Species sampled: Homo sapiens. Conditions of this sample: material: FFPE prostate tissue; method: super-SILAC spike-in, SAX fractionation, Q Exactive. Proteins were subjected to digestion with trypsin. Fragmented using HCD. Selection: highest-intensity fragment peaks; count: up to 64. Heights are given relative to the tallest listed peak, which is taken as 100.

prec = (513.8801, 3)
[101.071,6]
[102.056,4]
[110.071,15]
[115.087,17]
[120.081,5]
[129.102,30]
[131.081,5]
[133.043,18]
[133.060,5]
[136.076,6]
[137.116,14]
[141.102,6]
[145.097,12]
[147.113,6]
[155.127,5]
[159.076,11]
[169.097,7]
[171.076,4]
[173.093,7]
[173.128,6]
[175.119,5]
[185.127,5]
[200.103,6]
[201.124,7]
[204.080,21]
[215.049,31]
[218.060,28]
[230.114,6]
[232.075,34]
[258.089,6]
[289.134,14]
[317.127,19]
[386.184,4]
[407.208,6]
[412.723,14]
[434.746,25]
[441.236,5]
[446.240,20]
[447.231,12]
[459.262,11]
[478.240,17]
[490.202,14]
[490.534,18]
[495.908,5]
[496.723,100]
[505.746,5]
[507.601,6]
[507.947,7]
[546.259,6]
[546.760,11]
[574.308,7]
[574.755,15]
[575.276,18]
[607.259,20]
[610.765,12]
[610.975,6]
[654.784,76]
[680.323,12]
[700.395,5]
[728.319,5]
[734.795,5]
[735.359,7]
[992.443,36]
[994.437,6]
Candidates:
* AC[Carbamidomethyl]C[Carbamidomethyl]GVPC[Carbamidomethyl]KC[Carbamidomethyl]SGQR (0.99)
Mods: carbamidomethylation on C2, carbamidomethylation on C3, carbamidomethylation on C7 and carbamidomethylation on C9
Molecular formula: C57H98N22O20S4
Monoisotopic mass: 1538.6211 Da
Mass error: -1.7 ppm
Intensity explained: 45%
Bonds covered: 8 of 12
Taxon: Homo sapiens
Precursor neutral mass: 1538.618 Da
Residues the ladder does not order: C3-G4, P6-C7, S10-Q12
Labelled peaks: 175.119 [y1], 447.231 [y4], 607.259 [y5], 735.359 [y6], 992.443 [y8], 496.723 [y8(2+)], 546.259 [y9(2+)], 654.784 [y11(2+)], 734.795 [y12(2+)], 490.202 [y12(3+)], 232.075 [b2], 204.080 [a2], 317.127 [internal C[Carbamidomethyl]GV], 386.184 [internal PC[Carbamidomethyl]K], 101.071 [imm Q], 133.043 [imm C(cam)], 490.534 [y12(3+) M+1]